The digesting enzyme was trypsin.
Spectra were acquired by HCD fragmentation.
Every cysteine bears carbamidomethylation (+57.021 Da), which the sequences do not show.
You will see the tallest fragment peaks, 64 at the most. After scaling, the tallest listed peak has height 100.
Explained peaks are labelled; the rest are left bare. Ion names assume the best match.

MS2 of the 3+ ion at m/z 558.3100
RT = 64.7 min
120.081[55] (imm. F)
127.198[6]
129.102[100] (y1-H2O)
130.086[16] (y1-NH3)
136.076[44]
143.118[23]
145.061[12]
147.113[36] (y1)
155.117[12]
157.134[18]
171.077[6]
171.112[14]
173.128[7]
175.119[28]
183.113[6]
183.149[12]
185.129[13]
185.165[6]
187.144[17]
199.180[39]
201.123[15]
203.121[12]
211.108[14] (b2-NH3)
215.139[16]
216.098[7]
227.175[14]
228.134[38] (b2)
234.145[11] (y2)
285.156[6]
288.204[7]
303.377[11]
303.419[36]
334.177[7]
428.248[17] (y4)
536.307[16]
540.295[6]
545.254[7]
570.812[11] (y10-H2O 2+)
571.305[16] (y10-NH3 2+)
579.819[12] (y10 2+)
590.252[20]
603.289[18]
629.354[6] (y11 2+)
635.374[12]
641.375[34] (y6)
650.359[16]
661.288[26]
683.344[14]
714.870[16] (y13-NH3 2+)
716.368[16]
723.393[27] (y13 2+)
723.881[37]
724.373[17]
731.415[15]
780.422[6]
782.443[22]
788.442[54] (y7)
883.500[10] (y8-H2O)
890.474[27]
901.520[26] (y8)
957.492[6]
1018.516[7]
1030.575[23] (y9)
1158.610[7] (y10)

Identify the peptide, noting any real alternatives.
  VQSTVQEIFGRPPSK 90%

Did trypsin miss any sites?
Count: 0.

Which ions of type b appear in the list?
b2.

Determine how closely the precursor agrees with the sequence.
Error +8.2 ppm vs. calculated m/z 558.3054.

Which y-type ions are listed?
y1, y2, y4, y6, y7, y8, y9, y10, y11 and y13.